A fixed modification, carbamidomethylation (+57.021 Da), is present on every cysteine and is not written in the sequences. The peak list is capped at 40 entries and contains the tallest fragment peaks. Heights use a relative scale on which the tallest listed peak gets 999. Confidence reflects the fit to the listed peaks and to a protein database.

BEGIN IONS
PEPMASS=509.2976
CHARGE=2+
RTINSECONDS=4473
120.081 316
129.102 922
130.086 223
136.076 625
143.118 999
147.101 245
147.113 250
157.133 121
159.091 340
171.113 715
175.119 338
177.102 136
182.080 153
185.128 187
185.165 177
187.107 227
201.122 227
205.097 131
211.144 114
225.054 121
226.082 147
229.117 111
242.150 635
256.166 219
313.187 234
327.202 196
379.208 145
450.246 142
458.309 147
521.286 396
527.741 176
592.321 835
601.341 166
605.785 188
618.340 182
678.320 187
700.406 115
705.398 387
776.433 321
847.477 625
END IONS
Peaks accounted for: 175.119 [y1 +R]; 379.208 [y3 +GF]; 450.246 [y4 +A]; 521.286 [y5 +A]; 592.321 [y6 +A]; 705.398 [y7 +L]; 847.477 [y9 +AA]; 171.113 [b2 +AV]; 242.150 [b3 +A]; 313.187 [b4 +A]; 143.118 [a2]; 157.133 [internal AL-CO]; 177.102 [internal GF-CO]; 185.128 [internal AL]; 205.097 [internal GF]; 256.166 [internal AAL]; 327.202 [internal AALA]; 120.081 [imm. F]
First choice: AVAALAAAGFR, confident, 99%
Modified residues: none; Molecular formula: C46H76N14O12; Error: +3.9 ppm; Bond coverage: 8 of 10; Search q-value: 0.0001; Protein match: Uncharacterized protein (CHLRE_04g228550v5, A0A2K3DUU5); Protein positions: 1237-1247; Protein's organism: Chlamydomonas reinhardtii; Precursor neutral mass: 1016.581 Da; Residues the ladder does not order: A1-V2, G9-F10

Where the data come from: Sample from Chlamydomonas reinhardtii. Recorded for this sample: strain: 21gr (CC-1690, mt+); genotype: wild type; material: cilia. The digestion used trypsin. Note that the data were acquired on Q Exactive HF with HCD fragmentation.